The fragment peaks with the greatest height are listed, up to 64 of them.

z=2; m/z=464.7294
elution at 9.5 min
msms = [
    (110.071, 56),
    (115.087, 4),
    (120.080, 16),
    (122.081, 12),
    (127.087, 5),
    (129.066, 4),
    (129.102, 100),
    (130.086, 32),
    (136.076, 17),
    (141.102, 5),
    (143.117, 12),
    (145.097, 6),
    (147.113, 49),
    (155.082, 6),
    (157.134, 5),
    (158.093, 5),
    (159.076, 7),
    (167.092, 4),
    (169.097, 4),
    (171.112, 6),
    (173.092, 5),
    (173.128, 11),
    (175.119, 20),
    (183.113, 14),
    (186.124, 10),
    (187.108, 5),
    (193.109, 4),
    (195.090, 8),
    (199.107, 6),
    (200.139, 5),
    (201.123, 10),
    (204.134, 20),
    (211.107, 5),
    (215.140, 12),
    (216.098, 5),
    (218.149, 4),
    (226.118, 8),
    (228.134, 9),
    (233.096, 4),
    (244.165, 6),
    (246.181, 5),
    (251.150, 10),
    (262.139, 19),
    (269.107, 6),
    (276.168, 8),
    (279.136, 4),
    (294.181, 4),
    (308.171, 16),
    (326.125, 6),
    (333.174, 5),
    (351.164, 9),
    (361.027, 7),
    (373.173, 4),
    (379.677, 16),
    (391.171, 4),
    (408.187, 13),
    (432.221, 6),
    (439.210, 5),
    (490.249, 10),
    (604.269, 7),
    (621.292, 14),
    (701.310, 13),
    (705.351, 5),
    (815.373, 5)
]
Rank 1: LGHMVEDK
Confidence in the match: 0.99
Other candidates: -
Theoretical neutral mass: 927.4484 Da; Explained intensity: 52%; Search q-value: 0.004; Measured neutral mass: 927.444 Da; Stretches of unproven order: V5-E6
Peaks accounted for:
110.071 Imm-H
129.102 y1-H2O
130.086 y1-NH3
143.117 a2
147.113 y1
171.112 b2
211.107 b4-H2O^2
262.139 y2
308.171 b3
326.125 int. GHM
373.173 y3-H2O
379.677 y6^2
408.187 y7^2
439.210 b4
490.249 y4
604.269 y5-NH3
621.292 y5
815.373 y7

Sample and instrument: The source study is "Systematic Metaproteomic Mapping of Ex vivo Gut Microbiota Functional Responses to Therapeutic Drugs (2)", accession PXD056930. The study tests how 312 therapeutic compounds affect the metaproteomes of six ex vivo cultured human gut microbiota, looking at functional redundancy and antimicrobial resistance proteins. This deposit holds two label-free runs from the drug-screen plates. Sample details: organism: human gut metagenome; material: feces (ex vivo cultured gut microbiota). Enzyme used for proteolysis: trypsin. The measurements used Orbitrap Exploris 480 as the mass spectrometer and HCD for fragmentation.